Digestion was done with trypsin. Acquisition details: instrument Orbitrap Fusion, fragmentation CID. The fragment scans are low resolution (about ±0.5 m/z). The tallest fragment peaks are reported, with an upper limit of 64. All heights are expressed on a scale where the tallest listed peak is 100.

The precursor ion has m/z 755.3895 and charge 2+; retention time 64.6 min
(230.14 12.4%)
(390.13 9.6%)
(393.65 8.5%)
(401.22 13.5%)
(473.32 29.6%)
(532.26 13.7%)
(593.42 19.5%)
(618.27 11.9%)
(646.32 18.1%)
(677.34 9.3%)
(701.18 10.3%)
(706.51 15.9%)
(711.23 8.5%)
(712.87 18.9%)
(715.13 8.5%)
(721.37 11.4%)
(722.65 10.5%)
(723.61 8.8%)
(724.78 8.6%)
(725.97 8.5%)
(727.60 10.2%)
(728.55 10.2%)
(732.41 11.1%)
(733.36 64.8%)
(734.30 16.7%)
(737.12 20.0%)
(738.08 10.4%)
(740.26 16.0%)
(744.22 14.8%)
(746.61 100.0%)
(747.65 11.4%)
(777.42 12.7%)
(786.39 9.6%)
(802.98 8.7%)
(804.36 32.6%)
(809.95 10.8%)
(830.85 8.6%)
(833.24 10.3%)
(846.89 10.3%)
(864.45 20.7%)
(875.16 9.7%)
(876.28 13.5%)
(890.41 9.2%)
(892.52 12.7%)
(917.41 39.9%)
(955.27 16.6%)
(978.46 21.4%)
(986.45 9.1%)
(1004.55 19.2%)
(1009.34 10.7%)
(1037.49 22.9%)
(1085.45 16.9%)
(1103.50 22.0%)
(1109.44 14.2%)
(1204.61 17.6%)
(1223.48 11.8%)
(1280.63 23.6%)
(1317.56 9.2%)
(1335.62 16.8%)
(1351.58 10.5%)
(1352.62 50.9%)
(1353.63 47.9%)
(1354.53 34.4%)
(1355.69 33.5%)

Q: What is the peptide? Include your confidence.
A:
1. (tmt)-GNMNSAISVTMR - very strong

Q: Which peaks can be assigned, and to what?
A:
y5 593.42
y6 706.51
y7 777.42
y8 864.45
y9 978.46
y10 1109.44
y11 1223.48
b2 401.22
b3 532.26
b4 646.32
b5 733.36
b6 804.36
b7 917.41
b8 1004.55
b9 1103.50
b10 1204.61
b11 1335.62
y3-NH3 390.13
b6-H2O 786.39
b8-H2O 986.45
b9-H2O 1085.45
b11-H2O 1317.56
a4 618.27
precursor-H2O²⁺ 746.61
b5 M+1 734.30